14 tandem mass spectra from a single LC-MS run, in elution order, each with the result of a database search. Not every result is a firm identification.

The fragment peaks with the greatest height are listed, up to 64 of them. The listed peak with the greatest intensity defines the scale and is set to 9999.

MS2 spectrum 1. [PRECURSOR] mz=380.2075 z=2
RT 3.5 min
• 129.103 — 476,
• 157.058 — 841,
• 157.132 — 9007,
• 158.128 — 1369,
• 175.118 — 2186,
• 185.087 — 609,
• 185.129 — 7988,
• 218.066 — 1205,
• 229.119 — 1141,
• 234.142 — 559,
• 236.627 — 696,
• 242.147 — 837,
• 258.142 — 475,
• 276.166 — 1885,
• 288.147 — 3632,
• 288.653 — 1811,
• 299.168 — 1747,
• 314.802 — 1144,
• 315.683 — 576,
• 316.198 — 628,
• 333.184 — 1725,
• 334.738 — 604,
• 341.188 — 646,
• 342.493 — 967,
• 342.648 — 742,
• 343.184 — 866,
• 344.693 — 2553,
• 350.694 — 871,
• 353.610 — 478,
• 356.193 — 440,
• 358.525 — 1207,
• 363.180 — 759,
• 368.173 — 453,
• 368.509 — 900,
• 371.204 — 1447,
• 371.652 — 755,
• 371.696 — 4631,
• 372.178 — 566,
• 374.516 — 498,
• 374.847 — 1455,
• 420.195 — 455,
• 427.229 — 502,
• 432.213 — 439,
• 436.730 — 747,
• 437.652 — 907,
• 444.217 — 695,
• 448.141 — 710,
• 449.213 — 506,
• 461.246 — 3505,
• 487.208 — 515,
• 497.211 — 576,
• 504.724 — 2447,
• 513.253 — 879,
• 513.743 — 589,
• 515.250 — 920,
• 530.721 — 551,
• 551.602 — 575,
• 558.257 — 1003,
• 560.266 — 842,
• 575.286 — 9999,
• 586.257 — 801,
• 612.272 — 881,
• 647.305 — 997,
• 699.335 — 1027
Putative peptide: ALNQGTR
Estimated confidence: high, 99%
Theoretical neutral mass: 758.4035 Da
Ion assignments:
ion	m/z
a2	157.13
y1	175.12
b2	185.13
y2	276.17
y5++	288.15
b3	299.17
y3	333.18
y6++	344.69
int. LNQ	356.19
precursor-H2O++	371.20
precursor-NH3++	371.70
b4	427.23
y4-NH3	444.22
y4	461.25
y5-NH3	558.26
y5	575.29

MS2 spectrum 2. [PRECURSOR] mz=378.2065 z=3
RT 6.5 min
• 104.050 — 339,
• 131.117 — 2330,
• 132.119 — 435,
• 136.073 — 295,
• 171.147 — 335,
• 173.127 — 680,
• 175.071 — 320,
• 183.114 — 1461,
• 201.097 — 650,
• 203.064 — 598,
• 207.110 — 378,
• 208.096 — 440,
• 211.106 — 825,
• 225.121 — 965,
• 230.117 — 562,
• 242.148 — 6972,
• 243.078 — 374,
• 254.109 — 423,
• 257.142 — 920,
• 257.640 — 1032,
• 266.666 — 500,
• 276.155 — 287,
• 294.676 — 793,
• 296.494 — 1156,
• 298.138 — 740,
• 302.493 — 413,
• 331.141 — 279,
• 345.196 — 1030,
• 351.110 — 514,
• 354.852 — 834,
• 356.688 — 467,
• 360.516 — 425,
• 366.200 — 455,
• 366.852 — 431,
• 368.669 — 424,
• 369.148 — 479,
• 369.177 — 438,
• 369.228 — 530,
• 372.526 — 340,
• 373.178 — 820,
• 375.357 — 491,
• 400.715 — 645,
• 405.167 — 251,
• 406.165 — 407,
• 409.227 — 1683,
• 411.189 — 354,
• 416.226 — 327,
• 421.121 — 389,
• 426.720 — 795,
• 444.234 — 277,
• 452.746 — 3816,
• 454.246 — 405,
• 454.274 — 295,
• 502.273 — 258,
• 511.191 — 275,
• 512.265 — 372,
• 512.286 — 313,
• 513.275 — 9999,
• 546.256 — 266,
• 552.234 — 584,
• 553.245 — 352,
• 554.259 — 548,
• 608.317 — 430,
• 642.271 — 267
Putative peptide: EVSQTGDLRK
Estimated confidence: fairly high, 90%
Theoretical neutral mass: 1131.5884 Da
Ion assignments:
ion	m/z
b2-H2O	211.11
y5++	294.68
b3-H2O	298.14
y6++	345.20
precursor-NH3+++	372.53
y7-NH3++	400.72
y7++	409.23
y8-NH3++	444.23
y8++	452.75
y9++	502.27

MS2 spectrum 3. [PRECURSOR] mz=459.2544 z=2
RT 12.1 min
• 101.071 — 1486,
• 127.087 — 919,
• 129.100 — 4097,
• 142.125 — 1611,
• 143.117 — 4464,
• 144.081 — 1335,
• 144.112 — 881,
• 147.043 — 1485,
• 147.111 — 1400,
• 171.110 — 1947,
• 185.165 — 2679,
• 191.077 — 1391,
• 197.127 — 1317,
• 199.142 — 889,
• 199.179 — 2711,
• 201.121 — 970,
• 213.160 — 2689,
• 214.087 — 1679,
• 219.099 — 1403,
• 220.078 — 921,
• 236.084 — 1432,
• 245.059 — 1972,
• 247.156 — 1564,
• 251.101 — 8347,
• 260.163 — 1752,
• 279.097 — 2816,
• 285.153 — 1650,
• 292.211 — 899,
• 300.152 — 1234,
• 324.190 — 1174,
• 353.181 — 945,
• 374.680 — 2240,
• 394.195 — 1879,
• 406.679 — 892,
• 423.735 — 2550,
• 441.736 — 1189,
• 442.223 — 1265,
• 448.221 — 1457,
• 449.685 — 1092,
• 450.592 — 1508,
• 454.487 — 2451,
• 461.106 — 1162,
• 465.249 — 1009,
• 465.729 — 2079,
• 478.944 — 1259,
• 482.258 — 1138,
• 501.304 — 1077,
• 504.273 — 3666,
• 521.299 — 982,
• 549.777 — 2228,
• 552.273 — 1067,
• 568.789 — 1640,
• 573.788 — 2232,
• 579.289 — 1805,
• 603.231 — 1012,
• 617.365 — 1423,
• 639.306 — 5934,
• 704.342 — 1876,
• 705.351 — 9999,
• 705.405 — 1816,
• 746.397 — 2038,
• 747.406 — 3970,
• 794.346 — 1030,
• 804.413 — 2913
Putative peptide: IVLENSSR
Estimated confidence: low, 40%
Ion assignments:
ion	m/z
a2	185.17
b2	213.16
y6++	353.18
y7-NH3++	394.20
y6	705.35
y7	804.41

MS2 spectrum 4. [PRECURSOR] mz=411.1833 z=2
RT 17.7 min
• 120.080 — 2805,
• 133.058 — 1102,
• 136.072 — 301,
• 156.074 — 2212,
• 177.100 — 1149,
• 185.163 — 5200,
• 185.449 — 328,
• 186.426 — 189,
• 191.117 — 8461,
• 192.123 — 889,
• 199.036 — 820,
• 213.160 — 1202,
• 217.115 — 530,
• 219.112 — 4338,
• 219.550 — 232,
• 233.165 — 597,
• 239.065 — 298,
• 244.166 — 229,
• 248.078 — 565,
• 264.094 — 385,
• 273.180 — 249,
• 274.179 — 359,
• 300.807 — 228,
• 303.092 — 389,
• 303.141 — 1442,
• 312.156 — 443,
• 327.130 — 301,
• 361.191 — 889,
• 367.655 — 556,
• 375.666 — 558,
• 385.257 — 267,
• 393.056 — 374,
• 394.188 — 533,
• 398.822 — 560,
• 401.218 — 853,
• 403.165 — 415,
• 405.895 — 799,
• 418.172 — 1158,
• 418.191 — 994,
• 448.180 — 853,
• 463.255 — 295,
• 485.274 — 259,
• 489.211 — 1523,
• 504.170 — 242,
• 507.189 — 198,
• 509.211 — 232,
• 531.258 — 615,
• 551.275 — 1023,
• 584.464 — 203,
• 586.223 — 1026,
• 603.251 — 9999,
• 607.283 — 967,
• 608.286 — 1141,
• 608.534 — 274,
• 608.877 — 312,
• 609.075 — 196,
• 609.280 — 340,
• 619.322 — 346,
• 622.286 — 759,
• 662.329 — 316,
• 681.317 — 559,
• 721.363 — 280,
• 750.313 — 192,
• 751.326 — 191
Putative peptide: AFNADFH
Estimated confidence: high, 99%
Theoretical neutral mass: 820.3504 Da
Ion assignments:
ion	m/z
F immonium	120.08
y1	156.07
a2	191.12
b2	219.11
y2	303.14
y6++	375.67
y3	418.17
int. FNAD	448.18
y4	489.21
y5-NH3	586.22
y5	603.25
y6	750.31

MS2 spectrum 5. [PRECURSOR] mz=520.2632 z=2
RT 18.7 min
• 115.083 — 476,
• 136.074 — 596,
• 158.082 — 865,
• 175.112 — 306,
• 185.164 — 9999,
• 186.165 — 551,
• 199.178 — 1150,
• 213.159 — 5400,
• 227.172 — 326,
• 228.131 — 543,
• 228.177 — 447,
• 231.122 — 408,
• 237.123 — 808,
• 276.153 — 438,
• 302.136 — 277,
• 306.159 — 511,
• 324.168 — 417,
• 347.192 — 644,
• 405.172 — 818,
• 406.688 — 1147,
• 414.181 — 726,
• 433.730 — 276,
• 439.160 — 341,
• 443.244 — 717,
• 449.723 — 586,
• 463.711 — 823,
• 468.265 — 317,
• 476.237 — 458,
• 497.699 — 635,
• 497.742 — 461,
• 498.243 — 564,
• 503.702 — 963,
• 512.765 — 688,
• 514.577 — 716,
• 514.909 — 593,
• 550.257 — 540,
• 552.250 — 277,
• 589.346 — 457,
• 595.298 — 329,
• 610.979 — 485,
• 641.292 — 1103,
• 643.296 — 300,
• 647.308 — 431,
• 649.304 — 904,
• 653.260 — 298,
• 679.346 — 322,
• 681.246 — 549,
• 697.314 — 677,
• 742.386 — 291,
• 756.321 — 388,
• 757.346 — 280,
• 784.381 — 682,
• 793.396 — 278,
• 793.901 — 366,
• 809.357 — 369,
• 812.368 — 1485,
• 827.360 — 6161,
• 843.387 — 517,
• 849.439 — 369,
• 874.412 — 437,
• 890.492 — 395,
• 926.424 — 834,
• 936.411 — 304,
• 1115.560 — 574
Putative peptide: LVADYMAEK
Estimated confidence: fairly high, 90%
Theoretical neutral mass: 1038.5056 Da
Ion assignments:
ion	m/z
Y immonium	136.07
a2	185.16
a2 M+1	186.17
b2	213.16
y2	276.15
y3	347.19
y7-H2O++	405.17
y7++	414.18
y8++	463.71
y5	641.29
y6	756.32
y7	827.36
y8	926.42

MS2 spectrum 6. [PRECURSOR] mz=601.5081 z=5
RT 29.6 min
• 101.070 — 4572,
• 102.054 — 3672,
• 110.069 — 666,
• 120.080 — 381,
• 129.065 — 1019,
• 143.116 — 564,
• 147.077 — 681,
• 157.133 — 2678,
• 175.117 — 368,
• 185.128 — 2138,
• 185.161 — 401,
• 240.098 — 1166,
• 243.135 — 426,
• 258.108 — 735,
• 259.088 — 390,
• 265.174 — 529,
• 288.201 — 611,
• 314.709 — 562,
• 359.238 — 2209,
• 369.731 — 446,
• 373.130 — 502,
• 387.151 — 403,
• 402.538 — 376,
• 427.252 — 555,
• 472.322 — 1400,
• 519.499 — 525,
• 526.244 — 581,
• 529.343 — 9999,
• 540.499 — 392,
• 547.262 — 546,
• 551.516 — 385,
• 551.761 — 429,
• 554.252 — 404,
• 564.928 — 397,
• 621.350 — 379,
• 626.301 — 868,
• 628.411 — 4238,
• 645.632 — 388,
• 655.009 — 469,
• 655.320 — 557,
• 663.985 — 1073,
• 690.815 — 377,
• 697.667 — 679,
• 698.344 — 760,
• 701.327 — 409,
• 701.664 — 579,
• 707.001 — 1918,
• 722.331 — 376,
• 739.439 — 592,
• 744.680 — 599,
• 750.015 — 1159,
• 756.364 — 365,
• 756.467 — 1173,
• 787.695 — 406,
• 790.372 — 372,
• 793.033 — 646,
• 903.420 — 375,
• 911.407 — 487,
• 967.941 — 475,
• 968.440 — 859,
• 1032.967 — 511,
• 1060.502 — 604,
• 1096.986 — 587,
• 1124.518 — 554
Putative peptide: LAIEAGFHHIDSAHVYNNEEQVGLAIR
Estimated confidence: fairly high, 90%
Theoretical neutral mass: 3002.4999 Da
Ion assignments:
ion	m/z
Q immonium	101.07
E immonium	102.05
H immonium	110.07
F immonium	120.08
int. AG	129.07
a2	157.13
y1	175.12
b2	185.13
int. EQ-H2O	240.10
int. EQ	258.11
y5++	265.17
y2	288.20
y6++	314.71
y3	359.24
int. EEQ	387.15
b4	427.25
y4	472.32
y5	529.34
y6	628.41
b18+++	663.99
b19+++	707.00
y7-NH3	739.44
b20+++	750.02
y7	756.47
b20++	1124.52

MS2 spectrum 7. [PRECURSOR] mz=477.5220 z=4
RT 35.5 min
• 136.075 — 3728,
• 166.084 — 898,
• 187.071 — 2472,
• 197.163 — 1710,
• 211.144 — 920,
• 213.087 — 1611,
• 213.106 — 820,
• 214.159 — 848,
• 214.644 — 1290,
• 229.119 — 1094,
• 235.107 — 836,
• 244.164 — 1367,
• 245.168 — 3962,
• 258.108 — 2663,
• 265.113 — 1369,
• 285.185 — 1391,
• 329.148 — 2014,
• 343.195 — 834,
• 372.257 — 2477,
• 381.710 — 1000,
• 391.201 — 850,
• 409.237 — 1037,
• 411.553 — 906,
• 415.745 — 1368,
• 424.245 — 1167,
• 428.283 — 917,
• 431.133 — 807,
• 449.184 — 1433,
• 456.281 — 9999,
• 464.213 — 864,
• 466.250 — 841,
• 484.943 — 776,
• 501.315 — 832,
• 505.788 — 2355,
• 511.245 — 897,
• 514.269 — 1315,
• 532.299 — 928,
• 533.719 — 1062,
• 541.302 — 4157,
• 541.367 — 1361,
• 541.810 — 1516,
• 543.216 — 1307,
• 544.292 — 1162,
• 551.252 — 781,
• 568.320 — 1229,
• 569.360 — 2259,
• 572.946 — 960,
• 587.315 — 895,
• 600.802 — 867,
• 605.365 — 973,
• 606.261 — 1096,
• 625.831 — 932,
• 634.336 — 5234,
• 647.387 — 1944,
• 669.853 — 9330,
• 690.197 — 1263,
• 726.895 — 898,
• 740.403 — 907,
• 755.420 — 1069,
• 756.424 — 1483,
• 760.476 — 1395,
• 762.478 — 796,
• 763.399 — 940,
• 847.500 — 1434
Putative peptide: KVDIIADAAYSIFQKPK
Estimated confidence: high, 99%
Theoretical neutral mass: 1906.0564 Da
Ion assignments:
ion	m/z
Y immonium	136.08
int. AD	187.07
b2-NH3	211.14
int. DI	229.12
int. AY	235.11
y2	244.16
int. ADA	258.11
b5++	285.19
b3	343.20
y3	372.26
y7-NH3++	415.75
a4	428.28
b4	456.28
y8++	505.79
y9-H2O++	532.30
y9++	541.30
a5	541.37
y10-NH3++	568.32
b5	569.36
y11-NH3++	625.83
y11++	634.34
y5	647.39
y12++	669.85
b7	755.42
y6	760.48
y7	847.50

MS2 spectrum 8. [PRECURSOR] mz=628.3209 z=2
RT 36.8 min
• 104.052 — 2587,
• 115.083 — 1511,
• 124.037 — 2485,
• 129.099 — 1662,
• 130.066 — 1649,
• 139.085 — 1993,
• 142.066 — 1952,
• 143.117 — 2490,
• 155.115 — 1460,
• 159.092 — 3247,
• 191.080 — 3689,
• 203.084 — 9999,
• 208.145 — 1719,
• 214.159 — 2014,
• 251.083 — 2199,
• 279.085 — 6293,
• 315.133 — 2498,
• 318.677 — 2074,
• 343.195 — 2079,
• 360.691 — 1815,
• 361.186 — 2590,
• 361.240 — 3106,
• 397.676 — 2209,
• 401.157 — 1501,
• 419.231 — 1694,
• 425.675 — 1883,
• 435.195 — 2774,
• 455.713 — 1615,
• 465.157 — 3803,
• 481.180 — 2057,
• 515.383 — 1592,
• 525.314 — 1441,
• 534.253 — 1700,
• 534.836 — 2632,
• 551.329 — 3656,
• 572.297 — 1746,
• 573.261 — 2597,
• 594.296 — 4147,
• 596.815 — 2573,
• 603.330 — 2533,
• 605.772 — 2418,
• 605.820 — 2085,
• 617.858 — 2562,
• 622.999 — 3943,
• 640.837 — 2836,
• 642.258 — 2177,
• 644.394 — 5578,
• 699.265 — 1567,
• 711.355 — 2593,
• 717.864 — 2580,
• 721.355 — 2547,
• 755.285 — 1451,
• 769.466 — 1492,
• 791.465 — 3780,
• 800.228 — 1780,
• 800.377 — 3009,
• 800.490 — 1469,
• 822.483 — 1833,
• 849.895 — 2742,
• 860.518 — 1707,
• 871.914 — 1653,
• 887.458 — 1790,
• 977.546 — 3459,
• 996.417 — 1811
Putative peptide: M(ox)MWFSPVTLK
Estimated confidence: low, 60%
Close rivals: MM(ox)WFSPVTLK (very low, 30%)
Ion assignments, assuming the first:
ion	m/z
M immonium	104.05
W immonium	159.09
a2	251.08
b2	279.09
y3	361.24
b3	465.16
y6	644.39
b5	699.27
y7	791.47
y8	977.55
b8	996.42

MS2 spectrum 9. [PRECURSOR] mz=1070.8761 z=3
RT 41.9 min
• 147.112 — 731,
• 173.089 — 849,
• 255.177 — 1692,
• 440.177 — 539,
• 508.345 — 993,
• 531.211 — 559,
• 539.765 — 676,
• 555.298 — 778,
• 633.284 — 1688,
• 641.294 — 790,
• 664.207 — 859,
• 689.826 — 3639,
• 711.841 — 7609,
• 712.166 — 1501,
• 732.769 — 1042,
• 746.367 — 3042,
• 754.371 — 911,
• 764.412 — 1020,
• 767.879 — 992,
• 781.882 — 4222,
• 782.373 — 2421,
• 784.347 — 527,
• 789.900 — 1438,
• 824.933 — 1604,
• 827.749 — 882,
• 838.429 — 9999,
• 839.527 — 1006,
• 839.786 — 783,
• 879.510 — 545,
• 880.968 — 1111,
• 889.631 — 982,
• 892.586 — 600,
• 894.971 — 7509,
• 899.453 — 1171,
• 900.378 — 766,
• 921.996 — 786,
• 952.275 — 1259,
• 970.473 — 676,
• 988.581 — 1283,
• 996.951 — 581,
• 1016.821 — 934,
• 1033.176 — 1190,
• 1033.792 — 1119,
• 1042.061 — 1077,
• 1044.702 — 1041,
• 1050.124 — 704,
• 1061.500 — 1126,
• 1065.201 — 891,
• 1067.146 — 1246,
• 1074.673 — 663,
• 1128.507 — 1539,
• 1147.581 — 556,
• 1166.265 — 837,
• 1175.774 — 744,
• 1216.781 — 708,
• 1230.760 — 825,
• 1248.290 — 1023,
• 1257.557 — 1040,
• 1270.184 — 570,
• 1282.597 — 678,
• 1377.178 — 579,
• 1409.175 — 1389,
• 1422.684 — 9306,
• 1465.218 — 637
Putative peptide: IPAIC(cam)DMPTELHIALLPPSQNSNTLYSSK
Estimated confidence: fairly high, 90%
Theoretical neutral mass: 3209.6101 Da
Ion assignments:
ion	m/z
y1	147.11
b5	555.30
b12++	689.83
y13++	711.84
b13++	746.37
b14++	781.88
y15++	824.93
b15++	838.43
b16++	894.97
y8	899.45
y28+++	1033.18
y19++	1042.06
precursor-NH3+++	1065.20
b10	1128.51
b21-H2O++	1147.58
y13	1422.68
y26++	1465.22

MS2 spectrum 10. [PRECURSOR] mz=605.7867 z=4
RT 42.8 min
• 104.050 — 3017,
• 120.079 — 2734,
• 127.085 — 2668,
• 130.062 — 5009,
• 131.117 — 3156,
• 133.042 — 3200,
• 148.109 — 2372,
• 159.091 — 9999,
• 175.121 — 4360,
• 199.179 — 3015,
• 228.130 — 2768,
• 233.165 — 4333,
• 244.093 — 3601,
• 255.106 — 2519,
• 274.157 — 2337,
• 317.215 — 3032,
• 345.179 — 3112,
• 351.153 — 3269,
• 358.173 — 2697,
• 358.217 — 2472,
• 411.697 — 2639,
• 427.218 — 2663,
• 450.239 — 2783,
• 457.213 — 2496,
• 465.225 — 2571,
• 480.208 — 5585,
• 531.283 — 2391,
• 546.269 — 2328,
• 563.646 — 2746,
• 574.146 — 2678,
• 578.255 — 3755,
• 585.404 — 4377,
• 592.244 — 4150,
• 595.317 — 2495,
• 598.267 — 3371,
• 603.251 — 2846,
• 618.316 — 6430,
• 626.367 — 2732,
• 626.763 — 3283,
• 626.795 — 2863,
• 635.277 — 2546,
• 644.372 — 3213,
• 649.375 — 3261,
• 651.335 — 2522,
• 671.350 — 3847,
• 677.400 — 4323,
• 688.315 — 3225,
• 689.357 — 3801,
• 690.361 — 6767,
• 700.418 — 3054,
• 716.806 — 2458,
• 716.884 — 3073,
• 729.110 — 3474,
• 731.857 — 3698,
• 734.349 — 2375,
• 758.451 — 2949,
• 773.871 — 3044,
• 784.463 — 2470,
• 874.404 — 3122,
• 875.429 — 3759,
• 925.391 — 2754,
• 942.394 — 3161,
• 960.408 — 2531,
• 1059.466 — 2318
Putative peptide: ELHSEFSEVMNEIWASDQIR
Estimated confidence: fairly high, 90%
Theoretical neutral mass: 2419.1114 Da
Ion assignments:
ion	m/z
M immonium	104.05
F immonium	120.08
W immonium	159.09
y1	175.12
y6++	345.18
b8++	480.21
y4	531.28
b5-H2O	578.26
y5	618.32
y6-H2O	671.35
y6	689.36
b12++	716.81
y7	875.43

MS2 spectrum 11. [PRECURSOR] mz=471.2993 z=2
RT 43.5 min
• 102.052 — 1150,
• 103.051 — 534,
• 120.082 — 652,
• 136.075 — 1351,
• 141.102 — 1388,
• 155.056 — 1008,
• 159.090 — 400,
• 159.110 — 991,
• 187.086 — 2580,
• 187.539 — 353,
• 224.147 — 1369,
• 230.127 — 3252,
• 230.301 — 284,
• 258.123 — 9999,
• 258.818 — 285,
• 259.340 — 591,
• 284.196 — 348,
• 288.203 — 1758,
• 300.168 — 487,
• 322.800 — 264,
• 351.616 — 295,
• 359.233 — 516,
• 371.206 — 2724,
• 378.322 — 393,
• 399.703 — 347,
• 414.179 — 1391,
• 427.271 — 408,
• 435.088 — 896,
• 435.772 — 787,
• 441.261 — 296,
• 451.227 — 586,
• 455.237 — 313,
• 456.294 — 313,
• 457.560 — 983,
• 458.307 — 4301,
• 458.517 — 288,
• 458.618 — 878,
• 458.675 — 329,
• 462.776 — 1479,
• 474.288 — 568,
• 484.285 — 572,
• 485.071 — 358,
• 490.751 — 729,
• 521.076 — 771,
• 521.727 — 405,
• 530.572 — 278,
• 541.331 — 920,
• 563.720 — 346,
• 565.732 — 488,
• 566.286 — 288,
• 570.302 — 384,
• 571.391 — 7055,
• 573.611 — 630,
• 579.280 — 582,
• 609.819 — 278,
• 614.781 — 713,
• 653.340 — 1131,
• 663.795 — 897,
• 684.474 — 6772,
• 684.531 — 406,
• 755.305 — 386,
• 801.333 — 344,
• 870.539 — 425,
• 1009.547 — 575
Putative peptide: AWLLGLLR
Estimated confidence: high, 99%
Theoretical neutral mass: 940.5858 Da
Ion assignments:
ion	m/z
W immonium	159.09
a2	230.13
b2	258.12
int. LLG	284.20
y2	288.20
int. WL	300.17
b3	371.21
a4	456.29
y4	458.31
b4	484.29
y5	571.39
y6	684.47

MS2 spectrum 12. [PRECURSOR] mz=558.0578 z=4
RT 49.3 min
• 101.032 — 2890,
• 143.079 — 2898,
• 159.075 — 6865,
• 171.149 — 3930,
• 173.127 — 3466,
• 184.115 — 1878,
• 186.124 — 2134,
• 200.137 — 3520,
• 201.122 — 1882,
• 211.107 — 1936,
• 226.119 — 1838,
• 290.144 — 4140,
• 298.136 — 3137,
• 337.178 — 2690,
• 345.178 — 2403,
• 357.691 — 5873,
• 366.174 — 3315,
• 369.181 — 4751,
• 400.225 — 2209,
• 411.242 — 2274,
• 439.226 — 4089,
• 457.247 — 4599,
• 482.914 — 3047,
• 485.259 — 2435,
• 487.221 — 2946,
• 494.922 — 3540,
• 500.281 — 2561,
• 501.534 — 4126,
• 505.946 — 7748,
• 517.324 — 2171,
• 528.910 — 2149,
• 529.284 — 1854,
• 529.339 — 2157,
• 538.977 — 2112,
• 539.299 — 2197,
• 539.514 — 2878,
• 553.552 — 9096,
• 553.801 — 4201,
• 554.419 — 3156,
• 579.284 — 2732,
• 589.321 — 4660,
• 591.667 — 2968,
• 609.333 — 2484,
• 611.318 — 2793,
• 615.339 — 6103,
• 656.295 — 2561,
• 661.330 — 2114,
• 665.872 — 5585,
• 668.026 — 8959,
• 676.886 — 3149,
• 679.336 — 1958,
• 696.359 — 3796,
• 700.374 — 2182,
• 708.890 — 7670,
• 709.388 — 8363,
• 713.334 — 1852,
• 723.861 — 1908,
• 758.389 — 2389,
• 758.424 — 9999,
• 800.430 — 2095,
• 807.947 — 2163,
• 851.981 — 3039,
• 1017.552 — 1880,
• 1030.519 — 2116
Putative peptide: QVSAAASVVSQALHDLLQHVR
Estimated confidence: fairly high, 90%
Theoretical neutral mass: 2228.2026 Da
Ion assignments:
ion	m/z
int. AA	143.08
int. SA	159.08
a2	200.14
b2-NH3	211.11
b3-NH3	298.14
int. LHD	366.17
b4-NH3	369.18
y3	411.24
b5-H2O	439.23
b5	457.25
y8-H2O++	500.28
y13+++	505.95
y14+++	538.98
y4	539.30
precursor-H2O++++	553.55
precursor-NH3++++	553.80
y16+++	591.67
y17+++	615.34
y19+++	668.03
b8-H2O	696.36
y12-NH3++	700.37
y12++	708.89
y12++ M+1	709.39
b15-H2O++	723.86
y13++	758.42
y14++	807.95
y8	1017.55

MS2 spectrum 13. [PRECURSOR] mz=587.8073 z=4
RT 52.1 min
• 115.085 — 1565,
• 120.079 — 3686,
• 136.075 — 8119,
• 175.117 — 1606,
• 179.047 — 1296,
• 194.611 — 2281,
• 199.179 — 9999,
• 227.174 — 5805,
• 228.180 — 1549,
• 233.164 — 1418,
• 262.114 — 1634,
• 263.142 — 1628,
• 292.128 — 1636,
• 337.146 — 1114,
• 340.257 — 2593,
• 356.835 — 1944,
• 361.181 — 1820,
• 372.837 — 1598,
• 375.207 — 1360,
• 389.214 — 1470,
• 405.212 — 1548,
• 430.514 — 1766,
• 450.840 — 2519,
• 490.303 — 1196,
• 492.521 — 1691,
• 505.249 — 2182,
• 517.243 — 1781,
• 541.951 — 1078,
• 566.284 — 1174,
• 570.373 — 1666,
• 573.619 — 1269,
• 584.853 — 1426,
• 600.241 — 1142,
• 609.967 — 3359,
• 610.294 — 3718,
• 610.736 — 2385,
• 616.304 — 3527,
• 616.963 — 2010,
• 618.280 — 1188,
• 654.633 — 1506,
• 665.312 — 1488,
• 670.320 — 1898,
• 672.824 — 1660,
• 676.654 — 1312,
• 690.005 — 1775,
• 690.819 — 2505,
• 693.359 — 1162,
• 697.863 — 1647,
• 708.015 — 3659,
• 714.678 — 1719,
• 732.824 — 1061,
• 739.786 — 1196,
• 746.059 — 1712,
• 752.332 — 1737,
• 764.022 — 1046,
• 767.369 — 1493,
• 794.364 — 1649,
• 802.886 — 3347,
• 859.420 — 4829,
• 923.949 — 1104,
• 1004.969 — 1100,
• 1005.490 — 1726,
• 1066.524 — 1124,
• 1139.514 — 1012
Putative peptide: LLLYQLFNYLNHWNHFGR
Estimated confidence: fairly high, 90%
Theoretical neutral mass: 2347.2014 Da
Ion assignments:
ion	m/z
F immonium	120.08
Y immonium	136.08
y1	175.12
a2	199.18
b2	227.17
b3	340.26
int. QLF	389.21
int. LYQ	405.21
y15+++	670.32
y16+++	708.02
y12-NH3++	794.36
y12++	802.89
y13++	859.42
y15++	1004.97

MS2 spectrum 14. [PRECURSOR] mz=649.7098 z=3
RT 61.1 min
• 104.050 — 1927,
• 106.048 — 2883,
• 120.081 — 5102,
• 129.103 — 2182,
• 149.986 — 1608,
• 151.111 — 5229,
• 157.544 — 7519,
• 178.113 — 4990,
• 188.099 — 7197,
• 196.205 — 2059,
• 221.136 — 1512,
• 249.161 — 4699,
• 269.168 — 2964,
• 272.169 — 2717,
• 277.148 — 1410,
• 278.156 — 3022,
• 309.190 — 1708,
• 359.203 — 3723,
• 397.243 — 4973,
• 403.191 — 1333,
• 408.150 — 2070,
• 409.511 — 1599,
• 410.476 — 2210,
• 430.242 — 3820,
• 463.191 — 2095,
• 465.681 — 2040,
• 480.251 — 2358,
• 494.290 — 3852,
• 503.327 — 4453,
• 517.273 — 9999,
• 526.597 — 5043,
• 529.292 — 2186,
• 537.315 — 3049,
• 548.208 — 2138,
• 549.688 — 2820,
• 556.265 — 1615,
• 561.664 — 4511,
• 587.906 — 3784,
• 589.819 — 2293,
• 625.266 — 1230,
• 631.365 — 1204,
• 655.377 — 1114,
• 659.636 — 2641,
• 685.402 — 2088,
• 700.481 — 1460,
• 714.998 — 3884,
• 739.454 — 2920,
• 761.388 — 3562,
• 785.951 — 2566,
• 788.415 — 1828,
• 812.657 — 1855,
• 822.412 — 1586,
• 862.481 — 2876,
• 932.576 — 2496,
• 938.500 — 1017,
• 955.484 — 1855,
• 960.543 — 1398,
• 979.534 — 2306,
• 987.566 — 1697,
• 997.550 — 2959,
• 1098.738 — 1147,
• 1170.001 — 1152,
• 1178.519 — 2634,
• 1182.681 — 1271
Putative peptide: YLLLFPNVLLMLSASPR
Estimated confidence: fairly high, 90%
Theoretical neutral mass: 1946.1063 Da
Ion assignments:
ion	m/z
M immonium	104.05
F immonium	120.08
a2	249.16
y2	272.17
y3	359.20
y4	430.24
y9++	494.29
b4	503.33
y5	517.27
y7	761.39
b8	960.54
y9	987.57
y11-H2O	1182.68

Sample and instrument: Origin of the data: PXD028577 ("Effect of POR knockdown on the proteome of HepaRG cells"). Organism(s): Homo sapiens. The sample: strain: HepaRG; material: differentiated HepaRG cells. For digestion, trypsin was used. The spectra were recorded on 6550 iFunnel Q-TOF LC/MS.